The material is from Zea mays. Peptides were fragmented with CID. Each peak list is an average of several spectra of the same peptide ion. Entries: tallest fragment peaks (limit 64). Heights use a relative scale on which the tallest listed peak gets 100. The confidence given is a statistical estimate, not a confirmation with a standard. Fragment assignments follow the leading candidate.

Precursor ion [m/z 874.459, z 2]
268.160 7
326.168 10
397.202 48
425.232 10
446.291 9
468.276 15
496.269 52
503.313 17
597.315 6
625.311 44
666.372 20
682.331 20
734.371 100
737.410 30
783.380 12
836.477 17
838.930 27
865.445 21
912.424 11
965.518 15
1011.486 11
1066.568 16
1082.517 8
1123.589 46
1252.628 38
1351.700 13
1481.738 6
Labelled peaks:
mz,ion
496.269,b5
397.202,b4
1123.589,y11
625.311,b6
1252.628,y12
737.410,y7
838.930,y16++
865.445,prec-H2O++
666.372,y6
682.331,b7
836.477,y8
503.313,y5
1066.568,y10
965.518,y9
468.276,a5
1351.700,y13
783.380,b8
1011.486,b10
912.424,b9
425.232,PVEV internal
326.168,PVE internal
446.291,y4
1082.517,b11
268.160,b3
597.315,a6
Candidate: APVEVEGTEVAYGSVIK, 99%
Elemental formula: C78H126N18O27